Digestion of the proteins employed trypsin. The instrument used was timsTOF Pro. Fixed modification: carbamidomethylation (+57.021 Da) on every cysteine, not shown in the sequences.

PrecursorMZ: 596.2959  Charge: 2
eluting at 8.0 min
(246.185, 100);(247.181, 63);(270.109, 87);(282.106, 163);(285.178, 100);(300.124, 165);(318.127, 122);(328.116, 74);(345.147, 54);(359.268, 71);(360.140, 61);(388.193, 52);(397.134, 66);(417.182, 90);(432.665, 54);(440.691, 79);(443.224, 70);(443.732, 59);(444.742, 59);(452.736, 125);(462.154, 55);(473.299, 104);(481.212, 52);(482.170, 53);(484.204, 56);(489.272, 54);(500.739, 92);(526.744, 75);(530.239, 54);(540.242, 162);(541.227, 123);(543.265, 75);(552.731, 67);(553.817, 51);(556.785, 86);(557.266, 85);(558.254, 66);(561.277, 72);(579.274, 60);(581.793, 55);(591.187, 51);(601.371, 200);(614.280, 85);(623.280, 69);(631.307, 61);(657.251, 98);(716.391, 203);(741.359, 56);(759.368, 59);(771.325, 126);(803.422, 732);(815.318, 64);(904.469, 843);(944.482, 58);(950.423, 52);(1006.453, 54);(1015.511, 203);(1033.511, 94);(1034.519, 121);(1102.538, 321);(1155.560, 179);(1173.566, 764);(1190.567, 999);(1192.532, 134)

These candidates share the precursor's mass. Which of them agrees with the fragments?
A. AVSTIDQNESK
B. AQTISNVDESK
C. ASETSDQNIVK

Choose C, ASETSDQNIVK. Tally of matched b and y ions: 0 for A, 0 for B and 8 for C.

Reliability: 99%
Identified fragments: y2 (246.185) | b3-H2O (270.109) | internal SET (318.127) | y3 (359.268) | y8-H2O++ (443.732) | y8++ (452.736) | y5 (601.371) | y6 (716.391) | y7 (803.422) | b8-H2O (815.318) | y8 (904.469) | y9-H2O (1015.511) | y9 (1033.511) | y9 isotope (1034.519) | y10-H2O (1102.538)